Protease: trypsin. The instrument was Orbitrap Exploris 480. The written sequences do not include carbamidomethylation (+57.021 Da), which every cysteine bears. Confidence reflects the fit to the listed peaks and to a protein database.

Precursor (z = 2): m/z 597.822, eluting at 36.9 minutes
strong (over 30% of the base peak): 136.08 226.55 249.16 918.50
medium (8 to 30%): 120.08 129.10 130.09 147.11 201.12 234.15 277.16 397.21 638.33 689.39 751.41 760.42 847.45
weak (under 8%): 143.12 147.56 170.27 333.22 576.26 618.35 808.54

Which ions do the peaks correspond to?
y1+ (147.11) | y6+ (618.35) | y7+ (689.39) | y8+ (760.42) | y9+ (847.45) | y10+ (918.50) | b2+ (277.16) | y1-H2O+ (129.10) | y1-NH3+ (130.09) | a2+ (249.16) | int SI (201.12) | immonium Y (136.08)

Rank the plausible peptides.
LYASAAGDSIVK (confident, 99%)

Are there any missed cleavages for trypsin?
No missed sites.